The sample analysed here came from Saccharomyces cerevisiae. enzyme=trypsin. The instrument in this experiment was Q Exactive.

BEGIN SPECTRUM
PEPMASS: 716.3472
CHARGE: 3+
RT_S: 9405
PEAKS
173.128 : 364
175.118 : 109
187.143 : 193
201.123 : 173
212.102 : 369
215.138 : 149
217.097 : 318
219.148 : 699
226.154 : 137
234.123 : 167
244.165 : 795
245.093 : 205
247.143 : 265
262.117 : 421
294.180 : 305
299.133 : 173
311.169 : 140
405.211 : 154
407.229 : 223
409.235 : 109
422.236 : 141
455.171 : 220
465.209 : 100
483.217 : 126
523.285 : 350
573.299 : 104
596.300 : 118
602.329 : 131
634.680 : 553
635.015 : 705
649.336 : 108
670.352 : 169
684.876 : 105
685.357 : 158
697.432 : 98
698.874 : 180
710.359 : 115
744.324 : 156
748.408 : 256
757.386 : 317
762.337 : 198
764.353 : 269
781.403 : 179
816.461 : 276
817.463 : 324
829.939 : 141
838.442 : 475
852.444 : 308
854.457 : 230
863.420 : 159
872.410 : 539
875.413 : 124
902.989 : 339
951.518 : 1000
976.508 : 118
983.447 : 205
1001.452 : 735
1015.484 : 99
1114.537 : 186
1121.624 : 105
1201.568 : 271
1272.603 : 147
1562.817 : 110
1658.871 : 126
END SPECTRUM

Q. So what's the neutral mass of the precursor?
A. With 1.00728 as the proton mass, (m/z − 1.00728) × 3 = 2146.020 Da.

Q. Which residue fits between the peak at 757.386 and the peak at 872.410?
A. The spacing comes out at 115.024. That corresponds to aspartate (D), residue mass 115.027.

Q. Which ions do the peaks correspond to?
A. {"294.18": "y2+", "422.24": "y3+", "523.29": "y4+", "670.35": "y5+", "757.39": "y6+", "872.41": "y7+", "1001.45": "y8+", "1114.54": "y9+", "1201.57": "y10+", "1272.60": "y11+", "262.12": "b2+", "762.34": "b7+", "875.41": "b8+", "405.21": "y3-NH3+", "983.45": "y8-H2O+", "245.09": "b2-NH3+", "744.32": "b7-H2O+", "1015.48": "b10-H2O+", "234.12": "a2+", "299.13": "PNS internal"}

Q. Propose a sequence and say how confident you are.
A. FNPNSTTLASIEDSFTQFK (99%)

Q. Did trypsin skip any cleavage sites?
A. None were missed.

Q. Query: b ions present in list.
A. b2, b7 and b8.

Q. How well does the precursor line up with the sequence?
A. The calculated value is m/z 716.3479, and the resulting error is -1.0 ppm.

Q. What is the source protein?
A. Protein TMA108 (TMA108, P40462), residues 42 to 60.